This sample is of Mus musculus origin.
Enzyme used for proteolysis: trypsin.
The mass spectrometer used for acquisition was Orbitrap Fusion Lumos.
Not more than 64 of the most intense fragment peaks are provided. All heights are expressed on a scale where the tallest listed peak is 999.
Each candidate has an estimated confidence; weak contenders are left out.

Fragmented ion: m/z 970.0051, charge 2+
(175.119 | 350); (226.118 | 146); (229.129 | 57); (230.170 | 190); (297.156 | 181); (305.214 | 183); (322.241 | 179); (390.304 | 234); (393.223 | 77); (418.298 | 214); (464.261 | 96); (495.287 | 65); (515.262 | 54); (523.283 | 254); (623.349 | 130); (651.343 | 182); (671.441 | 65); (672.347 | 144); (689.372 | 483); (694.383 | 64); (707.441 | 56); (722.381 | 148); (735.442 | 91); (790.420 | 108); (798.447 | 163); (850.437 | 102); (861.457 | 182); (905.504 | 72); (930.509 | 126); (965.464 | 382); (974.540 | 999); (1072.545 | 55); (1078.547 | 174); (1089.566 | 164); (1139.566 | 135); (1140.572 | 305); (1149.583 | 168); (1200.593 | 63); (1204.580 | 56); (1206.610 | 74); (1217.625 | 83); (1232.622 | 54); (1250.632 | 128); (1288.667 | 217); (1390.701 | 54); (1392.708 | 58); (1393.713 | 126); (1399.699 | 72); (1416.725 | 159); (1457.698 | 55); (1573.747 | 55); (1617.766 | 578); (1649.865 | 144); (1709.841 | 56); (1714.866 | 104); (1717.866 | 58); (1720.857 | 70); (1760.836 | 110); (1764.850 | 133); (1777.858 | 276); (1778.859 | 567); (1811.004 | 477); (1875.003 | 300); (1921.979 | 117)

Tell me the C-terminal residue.
Arginine, i.e. R.

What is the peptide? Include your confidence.
[+304.2071]-W[+31.9898]QAQDLATPQAFAR (confidence 90%)

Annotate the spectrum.
175.119 y1; 393.223 y3; 464.261 y4; 689.372 y6; 790.420 y7; 861.457 y8; 974.540 y9; 1089.566 y10; 1217.625 y11; 1288.667 y12; 1416.725 y13; 523.283 b1; 651.343 b2; 722.381 b3; 850.437 b4; 965.464 b5; 1078.547 b6; 1149.583 b7; 1250.632 b8; 229.129 y2-NH3; 672.347 y6-NH3; 1072.545 y10-NH3; 1200.593 y11-NH3; 1399.699 y13-NH3; 1232.622 b8-H2O; 495.287 a1; 623.349 a2; 694.383 a3; 226.118 int PQ; 297.156 int PQA; 515.262 int PQAFA; 305.214 intact tag

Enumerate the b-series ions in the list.
b1, b2, b3, b4, b5, b6, b7 and b8.